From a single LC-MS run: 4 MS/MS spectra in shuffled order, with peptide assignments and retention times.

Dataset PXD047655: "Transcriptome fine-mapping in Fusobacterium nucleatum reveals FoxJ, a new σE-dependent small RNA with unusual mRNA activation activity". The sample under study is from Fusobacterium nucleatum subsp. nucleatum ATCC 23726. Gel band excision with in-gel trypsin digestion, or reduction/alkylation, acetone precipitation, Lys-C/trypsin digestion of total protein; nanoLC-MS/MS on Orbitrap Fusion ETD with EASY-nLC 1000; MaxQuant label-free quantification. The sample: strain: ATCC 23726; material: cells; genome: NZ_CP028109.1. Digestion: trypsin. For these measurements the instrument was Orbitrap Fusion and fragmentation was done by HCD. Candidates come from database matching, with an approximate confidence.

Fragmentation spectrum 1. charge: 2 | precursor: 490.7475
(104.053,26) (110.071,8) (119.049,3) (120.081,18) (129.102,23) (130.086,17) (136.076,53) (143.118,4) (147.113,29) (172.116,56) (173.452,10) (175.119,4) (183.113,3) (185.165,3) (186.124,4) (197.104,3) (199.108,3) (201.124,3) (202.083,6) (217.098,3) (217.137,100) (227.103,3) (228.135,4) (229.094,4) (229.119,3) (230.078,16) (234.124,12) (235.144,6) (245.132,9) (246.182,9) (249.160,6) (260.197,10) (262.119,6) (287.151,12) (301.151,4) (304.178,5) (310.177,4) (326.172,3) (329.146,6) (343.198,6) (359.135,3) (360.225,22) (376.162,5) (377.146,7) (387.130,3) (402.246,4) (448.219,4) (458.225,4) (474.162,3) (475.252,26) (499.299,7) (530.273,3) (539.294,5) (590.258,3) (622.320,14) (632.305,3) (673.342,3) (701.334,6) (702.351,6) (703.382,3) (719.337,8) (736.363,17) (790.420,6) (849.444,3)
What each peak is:
m/z 147.113: y_1 +K
m/z 246.182: y_2 +V
m/z 360.225: y_3 +N
m/z 475.252: y_4 +N[Deamidated]
m/z 622.320: y_5 +F
m/z 736.363: y_6 +N
m/z 849.444: y_7 +I
m/z 245.132: b_2 +MI
m/z 129.102: y_1-H2O
m/z 130.086: y_1-NH3
m/z 343.198: y_3-NH3
m/z 458.225: y_4-NH3
m/z 719.337: y_6-NH3
m/z 217.137: a_2
m/z 202.083: int(N[Deamidated]N-CO)
m/z 228.135: int(IN)
m/z 230.078: int(N[Deamidated]N)
m/z 234.124: int(NF-CO)
m/z 262.119: int(NF)
m/z 329.146: int(N[Deamidated]NV)
m/z 377.146: int(NFN[Deamidated])
m/z 104.053: imm(M)
m/z 120.081: imm(F)
Plausible peptides:
1) MINFN[Deamidated]NVK 98%
tR = 62.1 min

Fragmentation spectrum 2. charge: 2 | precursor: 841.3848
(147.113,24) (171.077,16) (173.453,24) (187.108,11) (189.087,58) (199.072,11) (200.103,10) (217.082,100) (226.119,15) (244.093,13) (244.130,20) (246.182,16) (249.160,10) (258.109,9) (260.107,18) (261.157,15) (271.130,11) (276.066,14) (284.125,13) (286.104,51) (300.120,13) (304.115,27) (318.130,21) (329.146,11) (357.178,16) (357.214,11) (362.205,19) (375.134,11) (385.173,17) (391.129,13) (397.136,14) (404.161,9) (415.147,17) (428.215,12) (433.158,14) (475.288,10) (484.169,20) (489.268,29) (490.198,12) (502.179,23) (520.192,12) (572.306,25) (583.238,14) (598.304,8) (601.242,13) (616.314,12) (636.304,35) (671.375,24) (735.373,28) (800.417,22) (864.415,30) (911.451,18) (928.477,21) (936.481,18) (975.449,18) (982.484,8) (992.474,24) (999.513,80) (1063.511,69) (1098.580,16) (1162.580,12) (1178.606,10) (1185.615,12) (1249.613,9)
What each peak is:
m/z 147.113: y_1 +K
m/z 246.182: y_2 +V
m/z 489.268: y_4 +NE
m/z 636.304: y_5 +M[Oxidation]
m/z 735.373: y_6 +V
m/z 864.415: y_7 +E
m/z 992.474: y_8 +Q
m/z 1063.511: y_9 +A
m/z 1162.580: y_10 +V
m/z 1249.613: y_11 +S
m/z 217.082: b_2 +SE
m/z 318.130: b_3 +T
m/z 433.158: b_4 +D
m/z 520.192: b_5 +S
m/z 357.214: y_3-H2O
m/z 572.306: y_5-CH4SO
m/z 671.375: y_6-CH4SO
m/z 800.417: y_7-CH4SO
m/z 928.477: y_8-CH4SO
m/z 975.449: y_8-NH3
m/z 999.513: y_9-CH4SO
m/z 1098.580: y_10-CH4SO
m/z 1185.615: y_11-CH4SO
m/z 199.072: b_2-H2O
m/z 300.120: b_3-H2O
m/z 415.147: b_4-H2O
m/z 502.179: b_5-H2O
m/z 601.242: b_6-H2O
m/z 189.087: a_2
m/z 187.108: int(SV)
m/z 200.103: int(AQ)
m/z 244.093: int(NE)
m/z 258.109: int(QE)
m/z 286.104: int(TDS-H2O)
m/z 304.115: int(TDS)
m/z 329.146: int(AQE)
m/z 357.178: int(QEV)
m/z 391.129: int(M[Oxidation]NE)
m/z 428.215: int(VAQE)
m/z 490.198: int(EVM[Oxidation]N)
Plausible peptides:
1) SETDSVAQEVM[Oxidation]NEVK 99%
tR = 72.5 min

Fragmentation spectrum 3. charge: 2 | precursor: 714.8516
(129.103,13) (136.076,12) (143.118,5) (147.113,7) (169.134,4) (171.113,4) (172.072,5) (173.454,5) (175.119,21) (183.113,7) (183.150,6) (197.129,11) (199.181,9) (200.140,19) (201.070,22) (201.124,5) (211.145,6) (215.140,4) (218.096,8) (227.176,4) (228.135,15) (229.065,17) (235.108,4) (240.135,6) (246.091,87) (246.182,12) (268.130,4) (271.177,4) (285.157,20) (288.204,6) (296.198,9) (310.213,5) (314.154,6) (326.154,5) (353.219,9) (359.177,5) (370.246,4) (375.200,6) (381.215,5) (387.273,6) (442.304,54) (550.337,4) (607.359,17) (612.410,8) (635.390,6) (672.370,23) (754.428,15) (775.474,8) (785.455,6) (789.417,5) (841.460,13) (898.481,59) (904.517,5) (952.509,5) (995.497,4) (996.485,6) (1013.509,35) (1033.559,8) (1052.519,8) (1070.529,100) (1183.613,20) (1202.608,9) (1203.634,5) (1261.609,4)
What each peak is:
m/z 175.119: y_1 +R
m/z 288.204: y_2 +I
m/z 387.273: y_3 +V
m/z 550.337: y_4 +Y
m/z 607.359: y_5 +G
m/z 754.428: y_6 +F
m/z 841.460: y_7 +S
m/z 898.481: y_8 +G
m/z 1013.509: y_9 +N[Deamidated]
m/z 1070.529: y_10 +G
m/z 1183.613: y_11 +I
m/z 246.091: b_2 +MN
m/z 359.177: b_3 +I
m/z 271.177: y_2-NH3
m/z 370.246: y_3-NH3
m/z 995.497: y_9-H2O
m/z 996.485: y_9-NH3
m/z 1052.519: y_10-H2O
m/z 229.065: b_2-NH3
m/z 218.096: a_2
m/z 143.118: int(IG-CO)
m/z 171.113: int(IG)
m/z 200.140: int(NI-CO)
m/z 228.135: int(NI)
m/z 235.108: int(SF)
m/z 285.157: int(NIG)
m/z 136.076: imm(Y)
Plausible peptides:
1) MNIGN[Deamidated]GSFGYVIR 99%
tR = 89.3 min

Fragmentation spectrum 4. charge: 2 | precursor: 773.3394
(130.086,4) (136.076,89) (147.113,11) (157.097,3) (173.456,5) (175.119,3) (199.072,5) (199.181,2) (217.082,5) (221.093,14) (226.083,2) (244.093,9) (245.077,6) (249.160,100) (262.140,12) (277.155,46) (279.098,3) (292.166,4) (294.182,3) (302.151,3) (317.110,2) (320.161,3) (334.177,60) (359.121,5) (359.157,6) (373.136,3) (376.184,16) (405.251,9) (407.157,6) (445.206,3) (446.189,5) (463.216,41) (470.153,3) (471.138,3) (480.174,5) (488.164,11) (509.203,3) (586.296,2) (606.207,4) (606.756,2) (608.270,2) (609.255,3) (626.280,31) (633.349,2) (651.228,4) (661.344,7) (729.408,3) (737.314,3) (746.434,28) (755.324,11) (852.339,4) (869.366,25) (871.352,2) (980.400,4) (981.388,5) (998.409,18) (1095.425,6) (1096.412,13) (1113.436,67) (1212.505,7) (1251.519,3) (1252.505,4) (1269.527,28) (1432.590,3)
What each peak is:
m/z 147.113: y_1 +K
m/z 262.140: y_2 +D
m/z 376.184: y_3 +N
m/z 463.216: y_4 +S
m/z 626.280: y_5 +Y
m/z 755.324: y_6 +E
m/z 869.366: y_7 +N
m/z 998.409: y_8 +E
m/z 1113.436: y_9 +N[Deamidated]
m/z 1212.505: y_10 +V
m/z 606.756: y_10²⁺
m/z 1269.527: y_11 +G
m/z 1432.590: y_12 +Y
m/z 277.155: b_2 +LY
m/z 334.177: b_3 +G
m/z 130.086: y_1-NH3
m/z 359.157: y_3-NH3
m/z 445.206: y_4-H2O
m/z 446.189: y_4-NH3
m/z 608.270: y_5-H2O
m/z 609.255: y_5-NH3
m/z 737.314: y_6-H2O
m/z 852.339: y_7-NH3
m/z 980.400: y_8-H2O
m/z 981.388: y_8-NH3
m/z 1095.425: y_9-H2O
m/z 1096.412: y_9-NH3
m/z 1251.519: y_11-H2O
m/z 1252.505: y_11-NH3
m/z 249.160: a_2
m/z 157.097: int(GV)
m/z 217.082: int(N[Deamidated]E-CO)
m/z 221.093: int(YG)
m/z 226.083: int(EN-H2O)
m/z 244.093: int(EN)
m/z 245.077: int(N[Deamidated]E)
m/z 317.110: int(SND)
m/z 320.161: int(YGV)
m/z 359.121: int(N[Deamidated]EN)
m/z 373.136: int(ENE)
m/z 407.157: int(NEY)
m/z 480.174: int(YSND)
m/z 488.164: int(N[Deamidated]ENE)
m/z 136.076: imm(Y)
Plausible peptides:
1) LYGVN[Deamidated]ENEYSNDK 99%
tR = 57.6 min